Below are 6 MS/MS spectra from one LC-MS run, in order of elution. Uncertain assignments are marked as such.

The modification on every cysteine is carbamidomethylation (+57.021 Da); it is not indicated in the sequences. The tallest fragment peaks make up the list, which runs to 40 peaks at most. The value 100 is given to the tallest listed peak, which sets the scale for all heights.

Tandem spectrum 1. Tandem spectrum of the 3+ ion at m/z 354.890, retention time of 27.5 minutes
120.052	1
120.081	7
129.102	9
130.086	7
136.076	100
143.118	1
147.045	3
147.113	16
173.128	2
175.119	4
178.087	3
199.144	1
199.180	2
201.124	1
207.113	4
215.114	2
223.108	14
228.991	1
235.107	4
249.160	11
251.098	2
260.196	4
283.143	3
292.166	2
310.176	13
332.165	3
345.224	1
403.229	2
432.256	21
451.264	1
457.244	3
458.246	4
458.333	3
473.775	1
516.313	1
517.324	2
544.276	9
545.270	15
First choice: unassigned

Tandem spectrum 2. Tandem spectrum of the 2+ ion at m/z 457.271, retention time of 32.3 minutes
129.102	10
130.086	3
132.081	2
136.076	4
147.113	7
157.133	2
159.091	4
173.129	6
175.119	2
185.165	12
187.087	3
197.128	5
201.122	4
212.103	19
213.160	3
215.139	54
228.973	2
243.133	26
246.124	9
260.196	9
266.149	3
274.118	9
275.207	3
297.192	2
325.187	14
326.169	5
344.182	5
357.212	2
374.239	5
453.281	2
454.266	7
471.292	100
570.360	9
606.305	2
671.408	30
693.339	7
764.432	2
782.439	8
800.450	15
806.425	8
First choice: LETVPNLK
Probability: 99%
Annotated peaks: y1-H2O = 129.102, y1-NH3 = 130.086, y1 = 147.113, int(TV-CO) = 173.129, int(VP) = 197.128, int(TV) = 201.122, int(PN) = 212.103, a2 = 215.139, b2 = 243.133, y2 = 260.196, int(PNL) = 325.187, b3-H2O = 326.169, b3 = 344.182, y3-NH3 = 357.212, y3 = 374.239, y4-H2O = 453.281, y4-NH3 = 454.266, y4 = 471.292, y5 = 570.360, y6 = 671.408, y7-H2O = 782.439, y7 = 800.450

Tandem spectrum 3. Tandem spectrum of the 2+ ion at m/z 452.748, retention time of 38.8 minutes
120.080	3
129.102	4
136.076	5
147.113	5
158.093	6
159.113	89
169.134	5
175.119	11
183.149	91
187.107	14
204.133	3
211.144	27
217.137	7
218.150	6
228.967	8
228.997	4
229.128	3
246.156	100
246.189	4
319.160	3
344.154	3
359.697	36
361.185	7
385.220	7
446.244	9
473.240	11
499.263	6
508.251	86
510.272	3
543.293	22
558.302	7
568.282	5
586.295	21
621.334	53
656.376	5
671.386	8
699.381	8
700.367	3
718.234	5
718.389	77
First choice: SVPIFDAR
Probability: 95%
Annotated peaks: imm. F = 120.080, y1-NH3 = 158.093, a2 = 159.113, y1 = 175.119, int(PI-CO) = 183.149, b2 = 187.107, int(PI) = 211.144, y2-NH3 = 229.128, y2 = 246.156, y3-NH3 = 344.154, y6 2+ = 359.697, y3 = 361.185, int(PIFD) = 473.240, y4 = 508.251, y5 = 621.334, y6 = 718.389

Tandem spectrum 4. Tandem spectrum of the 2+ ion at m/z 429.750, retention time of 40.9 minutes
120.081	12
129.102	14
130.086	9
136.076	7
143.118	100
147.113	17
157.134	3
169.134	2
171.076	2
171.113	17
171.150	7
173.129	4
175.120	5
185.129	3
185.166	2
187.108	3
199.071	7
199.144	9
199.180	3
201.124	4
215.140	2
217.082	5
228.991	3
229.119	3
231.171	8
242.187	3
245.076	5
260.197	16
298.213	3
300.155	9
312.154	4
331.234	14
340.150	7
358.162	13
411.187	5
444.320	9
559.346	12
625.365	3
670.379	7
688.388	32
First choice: GLEDIAIK
Probability: 95%
Annotated peaks: y1-H2O = 129.102, y1-NH3 = 130.086, a2 = 143.118, y1 = 147.113, int(IA-CO) = 157.134, b2 = 171.113, int(IA) = 185.129, int(DI-CO) = 201.124, int(ED-CO) = 217.082, int(DI) = 229.119, y2-H2O = 242.187, int(ED) = 245.076, y2 = 260.197, int(IAI) = 298.213, b3 = 300.155, y3 = 331.234, int(LED-H2O) = 340.150, int(LED) = 358.162, y4 = 444.320, y5 = 559.346, y6-H2O = 670.379, y6 = 688.388

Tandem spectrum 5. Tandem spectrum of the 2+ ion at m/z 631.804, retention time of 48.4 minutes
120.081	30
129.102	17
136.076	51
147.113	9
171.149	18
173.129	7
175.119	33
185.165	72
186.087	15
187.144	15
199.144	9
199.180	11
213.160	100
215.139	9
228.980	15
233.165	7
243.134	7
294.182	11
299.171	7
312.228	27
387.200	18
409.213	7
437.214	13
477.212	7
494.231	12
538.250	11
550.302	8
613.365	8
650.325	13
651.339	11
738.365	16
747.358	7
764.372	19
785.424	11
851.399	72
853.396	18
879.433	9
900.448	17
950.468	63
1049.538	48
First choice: GGTFDGDLIPDR
Probability: 80%
Annotated peaks: imm. F = 120.081, y1 = 175.119, y3 = 387.200, y5 = 613.365, y7 = 785.424, y8 = 900.448

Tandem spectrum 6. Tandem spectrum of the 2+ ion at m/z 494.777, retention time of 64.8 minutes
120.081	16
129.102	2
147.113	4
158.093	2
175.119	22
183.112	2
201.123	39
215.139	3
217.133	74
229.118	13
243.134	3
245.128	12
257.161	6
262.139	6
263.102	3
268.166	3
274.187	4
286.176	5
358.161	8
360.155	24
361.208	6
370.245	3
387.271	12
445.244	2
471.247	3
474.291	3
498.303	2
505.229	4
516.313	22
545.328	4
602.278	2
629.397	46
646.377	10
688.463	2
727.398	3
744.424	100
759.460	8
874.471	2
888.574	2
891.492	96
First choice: VFEEPLVR
Probability: 75%
Annotated peaks: imm. F = 120.081, y1-NH3 = 158.093, y1 = 175.119, y2-NH3 = 257.161, y2 = 274.187, y3-NH3 = 370.245, y3 = 387.271, y7 2+ = 445.244, b4 = 505.229, b5 = 602.278

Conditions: The sample: organism: Metallosphaera javensis and Candidatus Micrarchaeota ARM-1; material: whole cells; treatment: co-culture with symbiont ARM-1. Digest: trypsin. Acquisition: HCD on Orbitrap Exploris 480.